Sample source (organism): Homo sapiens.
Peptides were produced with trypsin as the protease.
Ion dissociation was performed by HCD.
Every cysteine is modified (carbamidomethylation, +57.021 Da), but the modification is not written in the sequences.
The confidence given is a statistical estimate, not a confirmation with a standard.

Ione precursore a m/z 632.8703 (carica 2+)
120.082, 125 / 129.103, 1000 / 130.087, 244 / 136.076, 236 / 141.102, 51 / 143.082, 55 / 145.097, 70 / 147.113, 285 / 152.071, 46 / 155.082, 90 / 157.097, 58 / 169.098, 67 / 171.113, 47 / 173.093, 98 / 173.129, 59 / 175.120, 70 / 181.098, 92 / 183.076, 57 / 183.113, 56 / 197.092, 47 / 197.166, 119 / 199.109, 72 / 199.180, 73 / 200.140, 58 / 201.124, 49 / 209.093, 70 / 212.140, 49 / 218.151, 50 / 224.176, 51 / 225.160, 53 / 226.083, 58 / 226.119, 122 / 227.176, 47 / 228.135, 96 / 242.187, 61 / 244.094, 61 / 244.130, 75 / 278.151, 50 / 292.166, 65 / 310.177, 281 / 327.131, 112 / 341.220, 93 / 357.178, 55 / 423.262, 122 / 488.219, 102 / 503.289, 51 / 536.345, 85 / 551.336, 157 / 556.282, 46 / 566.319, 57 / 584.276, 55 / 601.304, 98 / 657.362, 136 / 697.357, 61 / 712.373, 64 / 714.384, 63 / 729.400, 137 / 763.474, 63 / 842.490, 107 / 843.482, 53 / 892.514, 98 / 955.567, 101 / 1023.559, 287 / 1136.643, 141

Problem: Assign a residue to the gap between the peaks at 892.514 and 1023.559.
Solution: Measured gap 131.045 versus residue mass 131.040: a match to methionine (M).

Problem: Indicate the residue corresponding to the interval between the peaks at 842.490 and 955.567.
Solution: A difference of 113.077 is observed; it matches leucine or isoleucine (L/I), residue mass 113.084.

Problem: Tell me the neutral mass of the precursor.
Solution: Subtract 1.00728 from the m/z and multiply the result by 2: 1263.726 Da.

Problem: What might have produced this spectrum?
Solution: KLMENILLYK
Chance of being right: 99%

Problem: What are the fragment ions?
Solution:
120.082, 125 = n/a / 129.103, 1000 = y1-H2O / 130.087, 244 = y1-NH3 / 136.076, 236 = imm Y / 141.102, 51 = n/a / 143.082, 55 = n/a / 145.097, 70 = n/a / 147.113, 285 = y1 / 152.071, 46 = n/a / 155.082, 90 = n/a / 157.097, 58 = n/a / 169.098, 67 = n/a / 171.113, 47 = n/a / 173.093, 98 = n/a / 173.129, 59 = n/a / 175.120, 70 = n/a / 181.098, 92 = n/a / 183.076, 57 = n/a / 183.113, 56 = n/a / 197.092, 47 = n/a / 197.166, 119 = n/a / 199.109, 72 = n/a / 199.180, 73 = n/a / 200.140, 58 = n/a / 201.124, 49 = n/a / 209.093, 70 = n/a / 212.140, 49 = n/a / 218.151, 50 = n/a / 224.176, 51 = b2-H2O / 225.160, 53 = b2-NH3 / 226.083, 58 = n/a / 226.119, 122 = n/a / 227.176, 47 = n/a / 228.135, 96 = n/a / 242.187, 61 = b2 / 244.094, 61 = n/a / 244.130, 75 = n/a / 278.151, 50 = n/a / 292.166, 65 = y2-H2O / 310.177, 281 = y2 / 327.131, 112 = n/a / 341.220, 93 = internal-NIL / 357.178, 55 = internal-ENI / 423.262, 122 = y3 / 488.219, 102 = internal-LMEN / 503.289, 51 = n/a / 536.345, 85 = y4 / 551.336, 157 = n/a / 556.282, 46 = n/a / 566.319, 57 = n/a / 584.276, 55 = n/a / 601.304, 98 = n/a / 657.362, 136 = n/a / 697.357, 61 = n/a / 712.373, 64 = b6-NH3 / 714.384, 63 = n/a / 729.400, 137 = b6 / 763.474, 63 = y6 / 842.490, 107 = b7 / 843.482, 53 = n/a / 892.514, 98 = y7 / 955.567, 101 = b8 / 1023.559, 287 = y8 / 1136.643, 141 = y9